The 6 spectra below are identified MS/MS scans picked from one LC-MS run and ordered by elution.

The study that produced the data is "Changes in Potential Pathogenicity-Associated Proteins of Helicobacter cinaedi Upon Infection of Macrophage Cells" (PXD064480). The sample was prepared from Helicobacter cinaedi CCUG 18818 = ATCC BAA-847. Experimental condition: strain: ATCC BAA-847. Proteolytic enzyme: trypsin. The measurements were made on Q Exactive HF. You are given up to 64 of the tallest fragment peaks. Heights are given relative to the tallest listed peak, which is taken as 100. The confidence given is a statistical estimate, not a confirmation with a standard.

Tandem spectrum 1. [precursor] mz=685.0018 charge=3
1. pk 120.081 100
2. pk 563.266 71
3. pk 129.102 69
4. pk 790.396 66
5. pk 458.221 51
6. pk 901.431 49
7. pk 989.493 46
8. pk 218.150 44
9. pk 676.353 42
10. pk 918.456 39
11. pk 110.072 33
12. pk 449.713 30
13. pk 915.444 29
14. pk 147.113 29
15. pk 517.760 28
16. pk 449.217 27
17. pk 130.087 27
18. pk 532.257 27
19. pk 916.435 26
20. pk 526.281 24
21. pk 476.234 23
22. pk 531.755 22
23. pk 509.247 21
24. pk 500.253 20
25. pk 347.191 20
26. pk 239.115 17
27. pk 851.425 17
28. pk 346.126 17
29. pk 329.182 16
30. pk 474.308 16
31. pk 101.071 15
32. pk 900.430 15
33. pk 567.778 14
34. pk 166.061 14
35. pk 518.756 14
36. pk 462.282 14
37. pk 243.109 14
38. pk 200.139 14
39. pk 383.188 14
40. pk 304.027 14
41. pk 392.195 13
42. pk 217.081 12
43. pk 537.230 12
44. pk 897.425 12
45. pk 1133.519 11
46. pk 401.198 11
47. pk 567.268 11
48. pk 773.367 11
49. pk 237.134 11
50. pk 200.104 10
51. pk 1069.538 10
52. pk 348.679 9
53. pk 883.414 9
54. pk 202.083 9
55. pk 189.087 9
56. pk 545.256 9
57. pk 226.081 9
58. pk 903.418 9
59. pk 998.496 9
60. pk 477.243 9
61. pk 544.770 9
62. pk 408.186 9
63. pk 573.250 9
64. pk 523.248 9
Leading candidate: KM(ox)LHTSSNFAQNLSEEAK selected as M+2 (confident, 99%)
Labelled peaks: imm Q at 101.071; imm H at 110.072; imm F at 120.081; y1-H2O at 129.102; y1-NH3 at 130.087; y1 at 147.113; internal-TS at 189.087; internal-AQ at 200.104; y2-H2O at 200.139; internal-SN at 202.083; internal-SE at 217.081; y2 at 218.150; internal-HT at 239.115; internal-QN at 243.109; y3-H2O at 329.182; internal-SEE at 346.126; y3 at 347.191; b6-H2O²⁺ at 348.679; b7-H2O²⁺ at 392.195; b7²⁺ at 401.198; b8-H2O²⁺ at 449.217; b8-NH3²⁺ at 449.713; b8²⁺ at 458.221; b4-CH4SO at 462.282; y4 at 476.234; b4-NH3 at 509.247; b9-NH3²⁺ at 523.248; b4 at 526.281; b9²⁺ at 531.755; b9²⁺ isotope at 532.257; y5-H2O at 545.256; y5 at 563.266; b10²⁺ at 567.268; y6 at 676.353; y7-NH3 at 773.367; y7 at 790.396; b8-H2O at 897.425; y8-H2O at 900.430; y8-NH3 at 901.431; b8 at 915.444; y8 at 918.456; y9 at 989.493; b10-CH4SO at 1069.538

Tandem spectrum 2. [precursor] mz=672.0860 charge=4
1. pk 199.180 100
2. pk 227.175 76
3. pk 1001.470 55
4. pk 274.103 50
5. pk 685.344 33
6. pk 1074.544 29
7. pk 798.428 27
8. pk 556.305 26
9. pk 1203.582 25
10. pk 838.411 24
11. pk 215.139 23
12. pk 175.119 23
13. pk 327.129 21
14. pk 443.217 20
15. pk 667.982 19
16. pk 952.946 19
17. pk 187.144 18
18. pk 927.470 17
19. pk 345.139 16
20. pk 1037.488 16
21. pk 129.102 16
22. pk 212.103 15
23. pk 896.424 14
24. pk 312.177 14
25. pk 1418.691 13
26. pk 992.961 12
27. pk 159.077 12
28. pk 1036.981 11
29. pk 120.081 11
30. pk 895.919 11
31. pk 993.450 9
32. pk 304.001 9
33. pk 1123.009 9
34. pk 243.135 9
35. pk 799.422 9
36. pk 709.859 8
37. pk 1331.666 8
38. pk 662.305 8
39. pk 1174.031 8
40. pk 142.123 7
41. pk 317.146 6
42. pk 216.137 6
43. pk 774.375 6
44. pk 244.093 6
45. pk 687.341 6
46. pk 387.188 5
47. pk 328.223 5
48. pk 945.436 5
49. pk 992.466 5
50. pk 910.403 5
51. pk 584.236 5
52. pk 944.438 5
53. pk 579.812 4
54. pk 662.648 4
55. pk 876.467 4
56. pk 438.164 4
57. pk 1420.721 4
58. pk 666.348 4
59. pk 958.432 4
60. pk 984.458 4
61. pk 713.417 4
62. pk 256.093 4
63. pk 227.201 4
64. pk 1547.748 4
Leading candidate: LLITGDAPNN(deam)GAESKEFEIELMHR (confident, 98%)
Labelled peaks: imm F at 120.081; internal-TG at 159.077; y1 at 175.119; internal-IT-CO at 187.144; a2 at 199.180; internal-PN at 212.103; internal-IT at 215.139; b2 at 227.175; internal-EI at 243.135; internal-GDA at 244.093; internal-TGD-H2O at 256.093; internal-TGD at 274.103; y2 at 312.177; internal-PNN(deam) at 327.129; internal-LIT at 328.223; internal-TGDA at 345.139; internal-ITGD at 387.188; y3 at 443.217; y4 at 556.305; y10²⁺ at 666.348; y17³⁺ at 667.982; y5 at 685.344; y11²⁺ at 709.859; y12²⁺ at 774.375; y6 at 798.428; y14²⁺ at 838.411; y15²⁺ at 895.919; y15²⁺ isotope at 896.424; y7 at 927.470; b18²⁺ at 944.438; y16²⁺ at 952.946; b19-NH3²⁺ at 992.466; y17-NH3²⁺ at 992.961; y17²⁺ at 1001.470; y18²⁺ at 1036.981; y18²⁺ isotope at 1037.488; y8 at 1074.544; y20²⁺ at 1123.009; y9 at 1203.582; y10 at 1331.666; y11 at 1418.691; y12 at 1547.748

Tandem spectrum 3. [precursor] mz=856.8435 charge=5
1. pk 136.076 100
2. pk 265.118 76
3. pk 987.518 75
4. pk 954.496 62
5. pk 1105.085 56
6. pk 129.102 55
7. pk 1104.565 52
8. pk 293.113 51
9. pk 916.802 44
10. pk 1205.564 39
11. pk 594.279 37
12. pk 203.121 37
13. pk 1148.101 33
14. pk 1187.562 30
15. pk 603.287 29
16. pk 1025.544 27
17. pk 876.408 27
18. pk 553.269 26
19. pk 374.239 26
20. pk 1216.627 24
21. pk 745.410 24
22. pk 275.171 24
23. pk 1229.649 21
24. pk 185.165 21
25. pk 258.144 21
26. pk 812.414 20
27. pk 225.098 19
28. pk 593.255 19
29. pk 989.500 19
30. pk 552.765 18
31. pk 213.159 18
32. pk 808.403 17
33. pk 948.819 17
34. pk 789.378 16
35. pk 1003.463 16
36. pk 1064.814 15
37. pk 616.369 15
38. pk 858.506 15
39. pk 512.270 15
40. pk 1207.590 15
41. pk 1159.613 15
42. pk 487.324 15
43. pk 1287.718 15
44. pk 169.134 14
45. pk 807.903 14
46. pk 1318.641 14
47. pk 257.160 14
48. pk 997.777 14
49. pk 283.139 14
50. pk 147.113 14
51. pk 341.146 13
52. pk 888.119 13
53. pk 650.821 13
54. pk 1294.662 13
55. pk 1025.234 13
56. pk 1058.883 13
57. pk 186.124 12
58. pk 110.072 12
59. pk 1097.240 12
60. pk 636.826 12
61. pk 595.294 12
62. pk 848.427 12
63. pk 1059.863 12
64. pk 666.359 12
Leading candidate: YEDGKPVSIDTIVISTQHSPETQQSHLKDSVIEEIVQK selected as M+2 (confident, 98%)
Labelled peaks: imm H at 110.072; y1-H2O at 129.102; imm Y at 136.076; y1 at 147.113; internal-IV-CO at 185.165; internal-GK at 186.124; internal-IV at 213.159; internal-HS at 225.098; y2-H2O at 257.160; y2-NH3 at 258.144; a2 at 265.118; y2 at 275.171; b2 at 293.113; y3 at 374.239; y4 at 487.324; internal-PVSID at 512.270; b10²⁺ at 552.765; b10²⁺ isotope at 553.269; b5 at 593.255; b11-H2O²⁺ at 594.279; b11²⁺ at 603.287; y5 at 616.369; b12-H2O²⁺ at 650.821; y6 at 745.410; b7 at 789.378; y7 at 858.506; b8 at 876.408; y24³⁺ at 916.802; y25³⁺ at 954.496; y26³⁺ at 987.518; b9 at 989.500; y28³⁺ at 1058.883; y29³⁺ at 1097.240; y19²⁺ at 1104.565; y20²⁺ at 1148.101; y10 at 1159.613; b11-H2O at 1187.562; b11 at 1205.564; y21²⁺ at 1216.627; y11 at 1287.718; b12 at 1318.641

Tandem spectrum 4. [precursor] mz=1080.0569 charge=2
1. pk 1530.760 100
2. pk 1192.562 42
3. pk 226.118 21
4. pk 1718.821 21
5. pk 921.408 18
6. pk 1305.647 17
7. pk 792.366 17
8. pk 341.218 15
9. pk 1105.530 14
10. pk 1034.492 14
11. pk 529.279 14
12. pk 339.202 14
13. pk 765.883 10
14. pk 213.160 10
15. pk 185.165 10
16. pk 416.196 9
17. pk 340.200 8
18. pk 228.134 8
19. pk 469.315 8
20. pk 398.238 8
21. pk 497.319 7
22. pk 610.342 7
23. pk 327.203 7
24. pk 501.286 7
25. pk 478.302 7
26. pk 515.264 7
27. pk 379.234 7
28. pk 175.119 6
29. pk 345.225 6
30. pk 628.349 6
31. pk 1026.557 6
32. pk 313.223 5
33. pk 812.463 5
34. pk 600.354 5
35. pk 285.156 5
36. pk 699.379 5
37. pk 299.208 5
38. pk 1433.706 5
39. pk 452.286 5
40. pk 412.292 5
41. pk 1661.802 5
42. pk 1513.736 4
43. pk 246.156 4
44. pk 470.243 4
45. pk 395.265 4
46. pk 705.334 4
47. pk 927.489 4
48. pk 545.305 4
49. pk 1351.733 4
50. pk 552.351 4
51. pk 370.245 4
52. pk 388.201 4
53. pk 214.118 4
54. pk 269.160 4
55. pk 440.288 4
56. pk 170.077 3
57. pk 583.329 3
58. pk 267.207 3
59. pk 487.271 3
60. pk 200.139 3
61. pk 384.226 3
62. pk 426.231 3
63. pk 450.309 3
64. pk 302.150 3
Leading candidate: IVAGVGMPQISAIESC(cam)AEVAR selected as M+1 (confident, 99%)
Labelled peaks: y1 at 175.119; a2 at 185.165; b2 at 213.160; internal-GVG at 214.118; internal-PQ at 226.118; internal-VAG at 228.134; y2 at 246.156; internal-AGVG at 285.156; a4 at 313.223; internal-VAGV at 327.203; internal-PQI at 339.202; b4 at 341.218; y3 at 345.225; a5 at 412.292; b5 at 440.288; internal-MPQI at 470.243; y5 at 545.305; a7 at 600.354; b7-H2O at 610.342; b7 at 628.349; y6 at 705.334; y14²⁺ at 765.883; y7 at 792.366; y8 at 921.408; y9 at 1034.492; y10 at 1105.530; y11 at 1192.562; y12 at 1305.647; y13 at 1433.706; y14-NH3 at 1513.736; y14 at 1530.760; y15 at 1661.802; y16 at 1718.821

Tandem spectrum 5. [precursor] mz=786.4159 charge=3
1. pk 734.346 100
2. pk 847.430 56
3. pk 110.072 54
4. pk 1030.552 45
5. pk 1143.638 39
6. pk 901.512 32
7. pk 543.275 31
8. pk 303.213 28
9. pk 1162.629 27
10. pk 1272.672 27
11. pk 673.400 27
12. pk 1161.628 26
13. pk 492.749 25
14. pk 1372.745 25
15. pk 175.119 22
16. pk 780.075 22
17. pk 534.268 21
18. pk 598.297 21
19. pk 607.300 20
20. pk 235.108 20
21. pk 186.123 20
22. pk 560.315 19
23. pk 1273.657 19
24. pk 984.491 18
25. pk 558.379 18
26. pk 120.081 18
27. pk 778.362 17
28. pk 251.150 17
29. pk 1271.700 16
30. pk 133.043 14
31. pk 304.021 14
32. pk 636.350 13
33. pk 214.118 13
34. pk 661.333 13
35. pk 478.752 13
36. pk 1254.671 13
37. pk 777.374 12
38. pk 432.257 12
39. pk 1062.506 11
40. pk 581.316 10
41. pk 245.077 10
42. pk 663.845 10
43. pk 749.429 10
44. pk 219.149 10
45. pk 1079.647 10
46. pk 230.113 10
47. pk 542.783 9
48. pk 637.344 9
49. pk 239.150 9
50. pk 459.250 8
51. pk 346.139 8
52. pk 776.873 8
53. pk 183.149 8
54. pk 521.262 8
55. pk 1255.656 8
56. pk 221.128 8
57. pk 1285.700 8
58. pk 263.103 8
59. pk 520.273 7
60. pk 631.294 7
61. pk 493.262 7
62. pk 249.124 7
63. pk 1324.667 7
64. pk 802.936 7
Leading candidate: VRDFTDLHTQLEDIIQGSIR selected as M+1 (confident, 99%)
Labelled peaks: imm H at 110.072; b2-NH3²⁺ at 120.081; y1 at 175.119; internal-FT-CO at 221.128; internal-TQ at 230.113; internal-DF-CO at 235.108; b2-NH3 at 239.150; internal-ED at 245.077; internal-FT at 249.124; internal-LH at 251.150; internal-DF at 263.103; y4 at 432.257; b8²⁺ at 492.749; b9-H2O²⁺ at 534.268; b9²⁺ at 543.275; y5 at 560.315; b10-H2O²⁺ at 598.297; b10²⁺ at 607.300; y11²⁺ at 636.350; b11²⁺ at 663.845; y6 at 673.400; b6 at 734.346; b13-H2O²⁺ at 776.873; b13-H2O²⁺ isotope at 777.374; precursor-H2O³⁺ at 780.075; y14-H2O²⁺ at 802.936; b7 at 847.430; y8 at 901.512; b8 at 984.491; y9 at 1030.552; y10 at 1143.638; y11-NH3 at 1254.671; y11 at 1271.700; y12 at 1372.745

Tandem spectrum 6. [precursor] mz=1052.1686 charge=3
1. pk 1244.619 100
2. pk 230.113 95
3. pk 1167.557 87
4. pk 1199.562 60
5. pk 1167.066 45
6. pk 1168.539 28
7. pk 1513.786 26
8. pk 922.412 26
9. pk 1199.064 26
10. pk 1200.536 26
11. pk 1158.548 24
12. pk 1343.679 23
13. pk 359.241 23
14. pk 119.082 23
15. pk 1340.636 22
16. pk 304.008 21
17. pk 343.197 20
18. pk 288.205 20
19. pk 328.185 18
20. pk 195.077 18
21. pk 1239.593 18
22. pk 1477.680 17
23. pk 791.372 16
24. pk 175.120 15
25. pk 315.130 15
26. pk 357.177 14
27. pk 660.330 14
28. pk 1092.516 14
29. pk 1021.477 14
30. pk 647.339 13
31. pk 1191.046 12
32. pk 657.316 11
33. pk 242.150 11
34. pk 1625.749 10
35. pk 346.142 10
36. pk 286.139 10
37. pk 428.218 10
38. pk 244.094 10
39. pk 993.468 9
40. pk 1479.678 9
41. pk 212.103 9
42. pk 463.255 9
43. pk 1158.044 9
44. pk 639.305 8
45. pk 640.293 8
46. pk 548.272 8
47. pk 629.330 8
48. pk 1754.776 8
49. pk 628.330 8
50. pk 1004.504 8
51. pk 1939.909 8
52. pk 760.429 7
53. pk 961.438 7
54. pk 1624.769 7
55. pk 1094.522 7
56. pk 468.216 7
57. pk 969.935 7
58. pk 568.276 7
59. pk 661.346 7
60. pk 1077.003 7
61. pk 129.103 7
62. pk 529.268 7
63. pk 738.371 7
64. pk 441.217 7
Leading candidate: TQLQDAVPM(ox)TLGQEFHTFAVMMGEDIAR selected as M+2 (confident, 99%)
Labelled peaks: y1 at 175.120; b2-H2O at 212.103; b2 at 230.113; internal-DAV at 286.139; internal-QDA at 315.130; b3 at 343.197; internal-PM(ox)T at 346.142; internal-LQD at 357.177; y3 at 359.241; b5-H2O at 568.276; b6-H2O at 639.305; b6-NH3 at 640.293; b6 at 657.316; y6 at 660.330; b7-H2O at 738.371; y7 at 791.372; y8 at 922.412; y17-NH3²⁺ at 961.438; y17²⁺ at 969.935; y9 at 1021.477; y19²⁺ at 1077.003; y10 at 1092.516; y21²⁺ at 1199.064; y21²⁺ isotope at 1199.562; y11 at 1239.593; y12 at 1340.636; y13 at 1477.680; y14 at 1624.769